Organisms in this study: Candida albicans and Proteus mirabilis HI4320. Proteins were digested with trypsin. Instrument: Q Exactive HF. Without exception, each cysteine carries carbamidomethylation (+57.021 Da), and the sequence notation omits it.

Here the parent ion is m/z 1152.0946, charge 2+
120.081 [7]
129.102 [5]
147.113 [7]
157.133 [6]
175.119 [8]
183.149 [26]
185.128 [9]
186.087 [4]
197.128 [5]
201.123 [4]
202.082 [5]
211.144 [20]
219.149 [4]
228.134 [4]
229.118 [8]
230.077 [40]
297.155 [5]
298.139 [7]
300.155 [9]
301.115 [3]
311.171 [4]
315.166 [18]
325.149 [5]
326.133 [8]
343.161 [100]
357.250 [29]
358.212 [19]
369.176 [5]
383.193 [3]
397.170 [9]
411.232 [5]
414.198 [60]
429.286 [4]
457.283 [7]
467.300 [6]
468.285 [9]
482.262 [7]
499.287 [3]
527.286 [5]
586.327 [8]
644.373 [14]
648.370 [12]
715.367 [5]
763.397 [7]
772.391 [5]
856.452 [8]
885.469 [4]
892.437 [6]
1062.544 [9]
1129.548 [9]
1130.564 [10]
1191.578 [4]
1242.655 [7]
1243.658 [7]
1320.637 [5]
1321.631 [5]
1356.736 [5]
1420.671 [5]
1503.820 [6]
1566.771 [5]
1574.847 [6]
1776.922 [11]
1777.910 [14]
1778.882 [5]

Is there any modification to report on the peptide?
No modification to report.

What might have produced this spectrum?
NDLALPIFVEEGLEDYQPIK (confidence 99%)

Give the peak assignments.
m/z 120.081: immonium F
m/z 129.102: y1-H2O
m/z 147.113: y1
m/z 157.133: int LA-CO
m/z 183.149: int LP-CO
m/z 185.128: int LA
m/z 201.123: int DL-CO
m/z 202.082: a2
m/z 211.144: int LP
m/z 229.118: int DL
m/z 230.077: b2
m/z 300.155: int DLA
m/z 315.166: a3
m/z 325.149: b3-H2O
m/z 326.133: b3-NH3
m/z 343.161: b3
m/z 357.250: y3
m/z 358.212: int PIF
m/z 397.170: b4-NH3
m/z 414.198: b4
m/z 457.283: int PIFV
m/z 467.300: y4-H2O
m/z 468.285: y4-NH3
m/z 499.287: a5
m/z 527.286: b5
m/z 586.327: int PIFVE
m/z 648.370: y5
m/z 715.367: int PIFVEE
m/z 763.397: y6
m/z 892.437: y7
m/z 1062.544: y9
m/z 1191.578: y10
m/z 1320.637: y11
m/z 1321.631: y11 isotope
m/z 1566.771: y13
m/z 1776.922: y15